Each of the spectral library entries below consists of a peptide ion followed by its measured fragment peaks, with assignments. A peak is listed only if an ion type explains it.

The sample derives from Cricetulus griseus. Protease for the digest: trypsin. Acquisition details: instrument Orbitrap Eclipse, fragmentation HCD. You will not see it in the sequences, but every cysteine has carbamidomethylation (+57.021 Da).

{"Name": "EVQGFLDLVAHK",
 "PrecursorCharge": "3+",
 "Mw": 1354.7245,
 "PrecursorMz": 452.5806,
 "mass_to_charge": [147.113,201.123,211.107,227.641,229.118,266.161,284.172,308.171,333.156,339.165,341.697,355.208,396.189,398.240,454.277,471.773,500.285,543.253,544.240,555.303,555.806,567.364,657.326,682.386,777.460,795.472,942.535],
 "intensity": [25,99,31,7,21,18,42,10,12,31,16,55,17,19,45,9,18,13,26,25,66,38,9,100,7,50,10],
 "annotation": ["y1","a2","b2-H2O","y4++","b2","y2-H2O","y2","internal-VAH","internal-QGF","b3-H2O","y6++","y3","b4-H2O","y7++","y4","y8++","y9++","b5-H2O","b5-NH3","y10-H2O++","y10-NH3++","y5","b6-NH3","y6","y7-H2O","y7","y8"]}
Estimated confidence: high, 99%

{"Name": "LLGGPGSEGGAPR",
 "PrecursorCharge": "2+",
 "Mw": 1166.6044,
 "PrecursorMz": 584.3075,
 "mass_to_charge": [127.086,155.081,171.112,175.118,199.180,212.104,226.118,227.175,228.134,269.123,272.171,284.198,341.219,400.230,405.198,414.203,433.710,442.714,457.251,462.223,471.225,527.765,586.292,673.325,730.346,827.399,884.420,941.441,1054.525],
 "intensity": [2,4,2,4,57,2,2,20,5,3,6,4,3,5,6,55,3,15,17,5,8,9,12,12,15,36,12,100,6],
 "annotation": ["internal-GP-CO","internal-GP","internal-LG","y1","a2","internal-GGP","internal-GAP","b2","internal-LGG","internal-GGPG","y2","b3","b4","y4","y9-H2O++","y9++","y10-H2O++","y10++","y5","y11-H2O++","y11++","y12++","y6","y7","y8","y9","y10","y11","y12"]}
Estimated confidence: high, 99%

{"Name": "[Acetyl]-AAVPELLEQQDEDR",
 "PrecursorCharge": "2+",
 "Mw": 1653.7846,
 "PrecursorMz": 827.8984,
 "mass_to_charge": [157.096,175.119,185.091,199.108,199.180,227.102,227.176,256.165,284.160,290.145,340.186,419.187,453.269,534.217,623.332,662.275,677.322,677.811,686.322,790.327,902.350,919.373,1032.454,1145.545,1274.584,1354.607,1371.636],
 "intensity": [4,11,34,10,11,22,5,15,21,4,23,7,7,4,3,7,3,6,37,12,3,24,22,13,7,6,100],
 "annotation": ["a2","y1","b2","internal-PE-CO","internal-LL-CO","internal-PE","internal-LL","a3","b3","y2","internal-PEL","y3","internal-PELL","y4","b6","y5","y11-H2O++","y11-NH3++","y11++","y6","y7-NH3","y7","y8","y9","y10","y11-NH3","y11"]}
Estimated confidence: high, 99%

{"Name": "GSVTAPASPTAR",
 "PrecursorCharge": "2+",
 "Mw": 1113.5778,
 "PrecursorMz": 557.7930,
 "mass_to_charge": [145.097,155.081,173.092,173.128,175.119,183.113,201.123,226.118,252.135,270.144,327.166,345.175,350.193,353.180,398.203,416.213,444.258,520.274,531.286,602.325,699.376,770.414,871.460],
 "intensity": [3,3,5,9,7,4,8,13,3,5,10,5,13,4,10,4,4,3,5,4,100,17,16],
 "annotation": ["internal-TA-CO","internal-TA-H2O","internal-TA","internal-VT-CO","y1","internal-VT-H2O","internal-VT","b3-H2O","internal-TAP-H2O","internal-TAP","b4-H2O","b4","y7++","internal-PASP","b5-H2O","b5","y4","y11-H2O++","y5","y6","y7","y8","y9"]}
Estimated confidence: high, 99%

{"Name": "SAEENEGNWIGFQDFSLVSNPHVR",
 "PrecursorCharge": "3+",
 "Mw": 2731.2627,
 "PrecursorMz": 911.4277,
 "mass_to_charge": [201.087,205.097,231.097,241.082,244.093,259.093,274.187,288.119,358.150,391.163,404.720,417.160,448.184,461.265,508.297,622.343,660.246,691.342,699.860,709.373,773.395,793.395,801.898,808.443,858.444,921.530,951.474,1000.372,1008.552,1017.389,1037.026,1113.448,1130.471,1155.619,1158.562,1159.069,1170.489,1270.647,1317.549,1398.703,1545.769,1602.797,1715.903],
 "intensity": [8,6,8,9,23,9,14,22,7,6,8,11,12,6,69,21,9,6,8,100,7,7,26,62,19,29,10,11,56,14,10,7,9,27,9,15,8,37,7,16,9,50,10],
 "annotation": ["internal-AE","internal-GF","internal-EE-CO","internal-EE-H2O","internal-EN","internal-EE","y2","b3","internal-GNW","internal-FQD","y7++","b4","internal-GFQD","y8++","y4","y5","b6","y12-NH3++","y12++","y6","y13++","y14-NH3++","y14++","y7","y15++","y8","y16++","b9-NH3","y9","b9","y18++","b10-NH3","b10","y10","y20++","y20++ iso1","b11-NH3","y11","b12-NH3","y12","y13","y14","y15"]}
Estimated confidence: high, 99%

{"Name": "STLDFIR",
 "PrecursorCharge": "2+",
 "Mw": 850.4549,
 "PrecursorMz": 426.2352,
 "mass_to_charge": [120.081,158.092,161.092,171.076,175.118,187.144,189.086,197.129,215.139,233.165,261.161,284.161,288.203,435.271,550.298,663.380,764.432],
 "intensity": [36,11,48,11,41,17,33,12,7,8,5,8,21,44,95,100,6],
 "annotation": ["Imm-F","y1-NH3","a2","b2-H2O","y1","internal-TL-CO","b2","internal-TL-H2O","internal-TL","internal-FI-CO","internal-FI","b3-H2O","y2","y3","y4","y5","y6"]}
Estimated confidence: high, 99%